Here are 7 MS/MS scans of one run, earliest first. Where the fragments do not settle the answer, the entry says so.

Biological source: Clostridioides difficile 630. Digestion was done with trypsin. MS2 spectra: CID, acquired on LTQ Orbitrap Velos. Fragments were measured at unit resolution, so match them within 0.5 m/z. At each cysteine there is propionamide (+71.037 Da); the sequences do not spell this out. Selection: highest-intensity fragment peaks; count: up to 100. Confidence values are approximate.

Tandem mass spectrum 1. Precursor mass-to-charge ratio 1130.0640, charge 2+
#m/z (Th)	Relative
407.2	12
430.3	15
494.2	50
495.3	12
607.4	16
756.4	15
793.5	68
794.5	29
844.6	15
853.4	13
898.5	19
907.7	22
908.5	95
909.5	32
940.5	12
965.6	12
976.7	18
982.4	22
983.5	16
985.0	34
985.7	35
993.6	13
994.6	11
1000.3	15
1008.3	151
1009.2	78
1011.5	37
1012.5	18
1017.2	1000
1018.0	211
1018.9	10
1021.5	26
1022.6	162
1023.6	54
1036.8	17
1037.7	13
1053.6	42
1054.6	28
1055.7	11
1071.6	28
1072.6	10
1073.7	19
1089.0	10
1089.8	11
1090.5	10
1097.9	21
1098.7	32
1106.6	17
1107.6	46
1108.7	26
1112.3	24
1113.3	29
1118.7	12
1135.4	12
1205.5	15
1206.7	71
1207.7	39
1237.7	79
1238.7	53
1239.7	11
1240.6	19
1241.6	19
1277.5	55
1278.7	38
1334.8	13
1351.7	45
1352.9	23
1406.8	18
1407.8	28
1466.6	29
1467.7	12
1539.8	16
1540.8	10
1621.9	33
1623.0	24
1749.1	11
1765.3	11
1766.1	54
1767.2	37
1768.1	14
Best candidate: IIPNEASQEAALNN[Deamidated]GEISLM[Oxidation]K
Certainty: 0.95
Labelled peaks: 494.2 = y4; 495.3 = y4 M+1; 793.5 = y7; 794.5 = y7 M+1; 908.5 = y8; 909.5 = y8 M+1; 1008.3 = y19-H2O++; 1017.2 = y19++; 1022.6 = y9; 1023.6 = y9 M+1; 1053.6 = b10; 1054.6 = b10 M+1; 1107.6 = b11-NH3; 1108.7 = b11-NH3 M+1; 1206.7 = y11; 1207.7 = y11 M+1; 1237.7 = b12; 1238.7 = b12 M+1; 1351.7 = b13; 1352.9 = b13 M+1; 1466.6 = b14; 1467.7 = b14 M+1; 1621.9 = y15; 1623.0 = y15 M+1; 1766.1 = b17; 1767.2 = b17 M+1

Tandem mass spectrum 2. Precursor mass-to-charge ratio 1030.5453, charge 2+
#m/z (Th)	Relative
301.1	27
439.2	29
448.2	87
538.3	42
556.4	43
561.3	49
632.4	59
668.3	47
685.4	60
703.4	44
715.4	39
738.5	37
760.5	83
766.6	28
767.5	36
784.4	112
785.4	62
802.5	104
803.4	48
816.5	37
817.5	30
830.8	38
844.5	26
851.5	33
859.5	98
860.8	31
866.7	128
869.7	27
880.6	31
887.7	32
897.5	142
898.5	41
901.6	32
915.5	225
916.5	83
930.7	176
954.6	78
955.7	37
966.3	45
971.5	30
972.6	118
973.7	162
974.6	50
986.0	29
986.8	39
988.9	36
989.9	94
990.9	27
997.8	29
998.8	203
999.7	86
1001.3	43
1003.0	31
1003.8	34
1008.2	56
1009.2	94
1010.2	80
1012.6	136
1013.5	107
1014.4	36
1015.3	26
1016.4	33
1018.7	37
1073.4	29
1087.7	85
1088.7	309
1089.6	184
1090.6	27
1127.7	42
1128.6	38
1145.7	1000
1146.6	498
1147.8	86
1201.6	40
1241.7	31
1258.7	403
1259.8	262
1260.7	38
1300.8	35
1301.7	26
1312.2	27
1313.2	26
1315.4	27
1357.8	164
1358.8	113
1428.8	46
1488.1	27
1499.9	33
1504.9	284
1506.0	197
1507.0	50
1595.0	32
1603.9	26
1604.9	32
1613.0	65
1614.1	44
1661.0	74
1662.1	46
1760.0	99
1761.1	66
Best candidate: SLGAAGVM[Oxidation]VIGN[Deamidated]NVQAIFGPK
Certainty: 0.80
Close rivals: SLGAAGVM[Oxidation]VIGNN[Deamidated]VQAIFGPK (prob. 0.20)
The fragments leave the site open.
Labelled peaks, assuming the first: 439.2 = b6-H2O; 448.2 = y4; 538.3 = b7-H2O; 556.4 = b7; 561.3 = y5; 632.4 = y6; 685.4 = b8-H2O; 703.4 = b8; 760.5 = y7; 784.4 = b9-H2O; 785.4 = b9-H2O M+1; 802.5 = b9; 803.4 = b9 M+1; 859.5 = y8; 866.7 = y17++; 897.5 = b10-H2O; 898.5 = b10-H2O M+1; 915.5 = b10; 916.5 = b10 M+1; 930.7 = y19++; 954.6 = b11-H2O; 955.7 = b11-H2O M+1; 972.6 = b11; 973.7 = y9; 974.6 = y9 M+1; 1087.7 = b12; 1088.7 = y10; 1089.6 = y10 M+1; 1145.7 = y11; 1146.6 = y11 M+1; 1201.6 = b13; 1241.7 = y12-NH3; 1258.7 = y12; 1259.8 = y12 M+1; 1300.8 = b14; 1301.7 = b14 M+1; 1357.8 = y13; 1358.8 = y13 M+1; 1428.8 = b15; 1499.9 = b16; 1504.9 = y14; 1506.0 = y14 M+1; 1603.9 = y15; 1604.9 = y15 M+1; 1613.0 = b17; 1614.1 = b17 M+1; 1661.0 = y16; 1662.1 = y16 M+1; 1760.0 = b18; 1761.1 = b18 M+1

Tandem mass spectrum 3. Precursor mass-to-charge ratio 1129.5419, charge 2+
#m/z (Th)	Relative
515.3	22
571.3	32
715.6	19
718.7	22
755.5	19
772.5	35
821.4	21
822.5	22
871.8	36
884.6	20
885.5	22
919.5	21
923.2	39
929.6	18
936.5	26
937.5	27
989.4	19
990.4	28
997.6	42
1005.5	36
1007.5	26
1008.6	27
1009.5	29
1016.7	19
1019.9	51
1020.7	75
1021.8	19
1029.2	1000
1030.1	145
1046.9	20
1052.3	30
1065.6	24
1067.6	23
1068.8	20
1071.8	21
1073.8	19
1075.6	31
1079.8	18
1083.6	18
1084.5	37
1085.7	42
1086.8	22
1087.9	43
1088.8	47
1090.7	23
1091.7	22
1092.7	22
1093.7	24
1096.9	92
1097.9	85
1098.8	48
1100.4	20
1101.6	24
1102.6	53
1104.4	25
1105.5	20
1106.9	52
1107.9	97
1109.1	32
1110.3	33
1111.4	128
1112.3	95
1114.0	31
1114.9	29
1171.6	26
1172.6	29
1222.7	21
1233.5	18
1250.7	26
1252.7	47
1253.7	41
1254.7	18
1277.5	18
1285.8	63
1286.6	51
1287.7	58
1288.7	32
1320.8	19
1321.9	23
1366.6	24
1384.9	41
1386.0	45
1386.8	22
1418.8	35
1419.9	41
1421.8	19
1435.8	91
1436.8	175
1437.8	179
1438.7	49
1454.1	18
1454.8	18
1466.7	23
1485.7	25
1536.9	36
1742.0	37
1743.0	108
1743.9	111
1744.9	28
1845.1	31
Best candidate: NNNLSESIVNSSLEAINYM[Oxidation]K selected as M+2
Certainty: 0.25
Close rivals: N[Deamidated]NNLSESIVNSSLEAINYM[Oxidation]K selected as M+1 (prob. 0.15); NNN[Deamidated]LSESIVNSSLEAINYM[Oxidation]K selected as M+1 (prob. 0.10); NN[Deamidated]NLSESIVNSSLEAINYM[Oxidation]K selected as M+1 (prob. 0.10); something else (prob. 0.40)
Either deamidation, or the instrument picked a heavier isotope.
Labelled peaks, assuming the first: 515.3 = a5; 571.3 = y4; 755.5 = y6; 997.6 = y8; 1084.5 = y9; 1171.6 = y10; 1172.6 = b11; 1366.6 = y12-H2O

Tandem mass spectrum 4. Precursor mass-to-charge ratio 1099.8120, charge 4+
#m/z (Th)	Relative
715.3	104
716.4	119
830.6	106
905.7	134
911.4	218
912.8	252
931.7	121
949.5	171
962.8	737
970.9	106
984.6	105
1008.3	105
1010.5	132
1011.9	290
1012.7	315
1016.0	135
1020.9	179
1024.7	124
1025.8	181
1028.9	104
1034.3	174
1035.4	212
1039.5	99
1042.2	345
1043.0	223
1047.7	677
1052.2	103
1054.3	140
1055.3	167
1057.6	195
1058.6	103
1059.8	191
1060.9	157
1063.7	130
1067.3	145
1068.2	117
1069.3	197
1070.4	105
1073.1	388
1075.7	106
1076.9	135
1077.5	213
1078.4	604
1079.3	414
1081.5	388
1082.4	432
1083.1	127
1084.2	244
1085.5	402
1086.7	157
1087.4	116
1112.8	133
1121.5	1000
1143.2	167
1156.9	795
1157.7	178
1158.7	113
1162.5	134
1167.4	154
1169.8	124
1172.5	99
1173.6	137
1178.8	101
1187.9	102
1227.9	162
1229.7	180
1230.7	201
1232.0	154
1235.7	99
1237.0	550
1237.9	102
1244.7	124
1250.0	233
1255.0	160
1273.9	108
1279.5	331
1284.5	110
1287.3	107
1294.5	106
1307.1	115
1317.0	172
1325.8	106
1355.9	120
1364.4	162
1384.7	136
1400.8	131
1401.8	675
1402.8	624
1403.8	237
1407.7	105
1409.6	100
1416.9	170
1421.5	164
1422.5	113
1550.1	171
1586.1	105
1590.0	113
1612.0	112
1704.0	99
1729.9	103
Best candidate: ALVMKPIDTQLDTELDNWAFAVNPDEVAPKVDVMPANTVK selected as M+1
Certainty: 0.35
Close rivals: ALVMKPIDTQLDTELDN[Deamidated]WAFAVNPDEVAPKVDVMPANTVK (prob. 0.20); ALVMKPIDTQLDTELDNWAFAVN[Deamidated]PDEVAPKVDVMPANTVK (prob. 0.15); ALVMKPIDTQLDTELDNWAFAVNPDEVAPKVDVMPAN[Deamidated]TVK (prob. 0.10); something else (prob. 0.20)
Either deamidation, or the instrument picked a heavier isotope.
Labelled peaks, assuming the first: 949.5 = b17++; 962.8 = y18++; 1047.7 = y20++; 1078.4 = b19++; 1121.5 = y21++; 1156.9 = y22++; 1237.0 = b22++; 1250.0 = y23++; 1325.8 = b12; 1364.4 = y25++

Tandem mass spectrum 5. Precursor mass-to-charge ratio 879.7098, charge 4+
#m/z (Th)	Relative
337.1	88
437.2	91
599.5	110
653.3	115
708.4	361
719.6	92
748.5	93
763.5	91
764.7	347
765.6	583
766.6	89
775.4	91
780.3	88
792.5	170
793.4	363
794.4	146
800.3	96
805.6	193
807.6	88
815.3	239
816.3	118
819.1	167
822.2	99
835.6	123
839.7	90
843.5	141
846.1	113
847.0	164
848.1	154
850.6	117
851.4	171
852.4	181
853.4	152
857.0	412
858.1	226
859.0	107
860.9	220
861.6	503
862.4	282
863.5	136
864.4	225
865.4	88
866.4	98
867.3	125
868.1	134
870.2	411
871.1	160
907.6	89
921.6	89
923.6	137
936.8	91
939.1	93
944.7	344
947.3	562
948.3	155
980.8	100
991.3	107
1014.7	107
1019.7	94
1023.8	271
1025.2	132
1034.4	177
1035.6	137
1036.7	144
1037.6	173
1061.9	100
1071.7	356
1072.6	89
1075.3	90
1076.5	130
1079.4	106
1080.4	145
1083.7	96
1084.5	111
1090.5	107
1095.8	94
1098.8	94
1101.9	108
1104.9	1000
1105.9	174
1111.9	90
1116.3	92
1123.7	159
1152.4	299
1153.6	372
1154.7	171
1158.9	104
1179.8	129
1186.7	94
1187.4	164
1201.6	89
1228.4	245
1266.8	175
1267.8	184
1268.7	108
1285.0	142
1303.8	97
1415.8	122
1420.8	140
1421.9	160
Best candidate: IVETQEAISQVASISAGDEEVGKLIAEAMEIVGK selected as M+1
Certainty: 0.20
Close rivals: IVETQEAISQ[Deamidated]VASISAGDEEVGKLIAEAMEIVGK (prob. 0.10); IVETQ[Deamidated]EAISQVASISAGDEEVGKLIAEAMEIVGK (prob. 0.05); something else (prob. 0.65)
Labelled peaks, assuming the first: 866.4 = b8-H2O; 944.7 = y18++; 947.3 = y9; 948.3 = y9 M+1; 1023.8 = y20++; 1080.4 = y21++; 1123.7 = y22++; 1228.4 = b24++; 1285.0 = b25++

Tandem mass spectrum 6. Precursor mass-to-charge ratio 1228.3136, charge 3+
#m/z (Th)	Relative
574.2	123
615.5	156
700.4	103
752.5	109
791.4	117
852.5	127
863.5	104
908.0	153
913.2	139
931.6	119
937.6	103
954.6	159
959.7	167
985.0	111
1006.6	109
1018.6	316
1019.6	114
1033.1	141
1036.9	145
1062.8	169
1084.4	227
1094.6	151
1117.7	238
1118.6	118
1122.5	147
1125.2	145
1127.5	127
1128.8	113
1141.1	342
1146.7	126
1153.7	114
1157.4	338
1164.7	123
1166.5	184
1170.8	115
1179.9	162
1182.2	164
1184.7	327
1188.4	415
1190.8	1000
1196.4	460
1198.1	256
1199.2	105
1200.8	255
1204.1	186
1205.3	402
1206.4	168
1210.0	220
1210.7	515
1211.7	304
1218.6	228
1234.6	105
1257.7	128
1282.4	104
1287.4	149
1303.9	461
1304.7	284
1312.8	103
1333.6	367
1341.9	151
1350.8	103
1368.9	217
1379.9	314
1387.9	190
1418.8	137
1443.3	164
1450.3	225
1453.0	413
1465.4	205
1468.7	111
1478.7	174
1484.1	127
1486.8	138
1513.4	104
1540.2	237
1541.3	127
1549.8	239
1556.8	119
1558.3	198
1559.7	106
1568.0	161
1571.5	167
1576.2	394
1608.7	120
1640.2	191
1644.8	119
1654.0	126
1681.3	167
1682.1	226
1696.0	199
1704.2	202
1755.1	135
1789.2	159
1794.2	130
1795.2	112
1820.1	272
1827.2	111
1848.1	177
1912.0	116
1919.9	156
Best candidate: VLLTGILADSKDILDILEDN[Deamidated]NISVVADDLAQETR
Certainty: 0.55
Close rivals: VLLTGILADSKDILDILEDNN[Deamidated]ISVVADDLAQETR (prob. 0.25); something else (prob. 0.20)
The fragments leave the site open.
Labelled peaks, assuming the first: 1018.6 = y9; 1117.7 = y10; 1118.6 = y10 M+1; 1190.8 = b22++; 1234.6 = b23++; 1303.9 = y12; 1304.7 = y12 M+1; 1333.6 = b25++; 1350.8 = y24++; 1368.9 = b26++; 1453.0 = b14; 1484.1 = b28++; 1568.0 = b15; 1576.2 = b30++; 1640.2 = b31++; 1681.3 = b16; 1755.1 = b33++; 1794.2 = b17; 1795.2 = b17 M+1

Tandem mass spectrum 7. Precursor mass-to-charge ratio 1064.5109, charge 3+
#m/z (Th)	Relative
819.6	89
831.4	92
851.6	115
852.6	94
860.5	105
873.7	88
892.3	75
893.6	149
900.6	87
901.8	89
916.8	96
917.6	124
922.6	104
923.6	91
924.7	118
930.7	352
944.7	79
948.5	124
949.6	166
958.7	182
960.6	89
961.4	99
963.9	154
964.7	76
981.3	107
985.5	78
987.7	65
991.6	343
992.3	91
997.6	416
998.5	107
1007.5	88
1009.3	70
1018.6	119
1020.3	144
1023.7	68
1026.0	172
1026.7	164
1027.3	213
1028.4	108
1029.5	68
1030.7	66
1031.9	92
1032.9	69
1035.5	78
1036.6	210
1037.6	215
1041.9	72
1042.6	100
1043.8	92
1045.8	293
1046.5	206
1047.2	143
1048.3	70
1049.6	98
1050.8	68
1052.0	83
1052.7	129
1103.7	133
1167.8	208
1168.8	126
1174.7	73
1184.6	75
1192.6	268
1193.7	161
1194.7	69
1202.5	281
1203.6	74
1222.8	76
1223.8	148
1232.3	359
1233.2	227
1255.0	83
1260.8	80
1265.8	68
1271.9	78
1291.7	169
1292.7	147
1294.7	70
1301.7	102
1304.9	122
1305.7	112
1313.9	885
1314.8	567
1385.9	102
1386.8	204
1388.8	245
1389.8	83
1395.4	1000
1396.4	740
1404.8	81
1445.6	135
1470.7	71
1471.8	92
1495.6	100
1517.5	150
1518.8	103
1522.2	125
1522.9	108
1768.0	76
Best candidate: ISTVYYEEDEKIAEDIVEDESKLNTEK selected as M+2
Certainty: 0.98
Labelled peaks: 819.6 = y7; 860.5 = y15++; 893.6 = b15++; 930.7 = y23+++; 948.5 = y8; 981.3 = y17++; 985.5 = b8; 997.6 = y25+++; 1045.8 = y18++; 1046.5 = y9-NH3; 1167.8 = y20++; 1174.7 = y10-H2O; 1192.6 = y10; 1193.7 = y10 M+1; 1232.3 = y21++; 1291.7 = y11; 1292.7 = y11 M+1; 1313.9 = y22++; 1395.4 = y23++; 1404.8 = y12; 1470.7 = b12; 1522.2 = b26++